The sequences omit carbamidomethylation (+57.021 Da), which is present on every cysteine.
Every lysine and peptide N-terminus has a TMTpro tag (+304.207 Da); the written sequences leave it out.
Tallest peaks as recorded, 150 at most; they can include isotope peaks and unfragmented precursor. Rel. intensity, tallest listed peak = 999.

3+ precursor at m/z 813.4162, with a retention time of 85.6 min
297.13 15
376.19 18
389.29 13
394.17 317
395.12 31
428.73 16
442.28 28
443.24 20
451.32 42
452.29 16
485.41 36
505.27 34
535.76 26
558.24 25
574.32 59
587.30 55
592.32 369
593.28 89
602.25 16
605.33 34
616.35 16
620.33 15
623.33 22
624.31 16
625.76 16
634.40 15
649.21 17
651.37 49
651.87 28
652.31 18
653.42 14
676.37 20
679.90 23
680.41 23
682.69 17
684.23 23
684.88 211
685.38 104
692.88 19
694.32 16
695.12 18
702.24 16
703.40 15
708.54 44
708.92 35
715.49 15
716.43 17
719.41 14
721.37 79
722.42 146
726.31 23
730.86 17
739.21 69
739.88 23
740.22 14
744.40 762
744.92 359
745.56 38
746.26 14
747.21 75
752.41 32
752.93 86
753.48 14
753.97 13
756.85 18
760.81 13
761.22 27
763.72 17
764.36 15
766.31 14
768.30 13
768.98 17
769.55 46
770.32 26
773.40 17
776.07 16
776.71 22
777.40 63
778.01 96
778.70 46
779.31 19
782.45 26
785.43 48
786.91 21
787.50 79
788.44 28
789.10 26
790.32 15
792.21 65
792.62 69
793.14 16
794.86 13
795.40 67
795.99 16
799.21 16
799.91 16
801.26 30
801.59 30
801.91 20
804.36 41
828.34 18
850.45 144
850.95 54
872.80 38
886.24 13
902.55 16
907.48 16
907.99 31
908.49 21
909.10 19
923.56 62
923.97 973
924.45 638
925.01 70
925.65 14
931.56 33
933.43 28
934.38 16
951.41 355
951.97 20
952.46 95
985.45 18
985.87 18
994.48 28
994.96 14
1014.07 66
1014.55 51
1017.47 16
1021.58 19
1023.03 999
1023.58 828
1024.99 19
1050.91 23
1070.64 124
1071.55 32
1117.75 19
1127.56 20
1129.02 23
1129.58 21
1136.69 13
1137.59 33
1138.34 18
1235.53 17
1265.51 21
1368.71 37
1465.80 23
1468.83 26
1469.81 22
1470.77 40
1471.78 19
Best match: AAGRPVIGFGAGEPDFPTPDY
How sure: confident, 99%
Mods: only the fixed ones
Elemental formula: C106[13C]7H165N25[15N]2O33
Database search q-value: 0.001
Measured neutral mass: 2437.227 Da
Order not fixed by the main ion series: A1-F9, G10-A11, P14-D15, P17-T18, P19-Y21
Peak annotations: y(3) at 394.17, y(5) at 592.32, y(8) at 951.41, y(10) at 1137.59, y(12) at 1265.51, b(11)^2 at 651.37, b(12)^2 at 679.90, b(13)^2 at 744.40, b(15)^2 at 850.45, b(16)^2 at 923.97, b(18)^2 at 1023.03, y(5)-H2O at 574.32, y(6)-H2O at 721.37, y(8)-H2O at 933.43, y(3) 13C at 395.12, y(5) 13C at 593.28, y(8)-H2O 13C at 934.38

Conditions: This sample is of Streptomyces formicae origin. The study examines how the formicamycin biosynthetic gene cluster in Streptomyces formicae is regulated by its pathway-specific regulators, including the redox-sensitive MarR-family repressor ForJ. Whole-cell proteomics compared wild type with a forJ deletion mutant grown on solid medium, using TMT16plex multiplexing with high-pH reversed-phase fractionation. Sample details: material: whole-cell biomass; medium: SFM agar; time: 5 days growth. The sample was digested using trypsin. Mass spectrometer: Orbitrap Eclipse. Fragmentation method: CID. Fragments were measured at unit resolution, so match them within 0.5 m/z.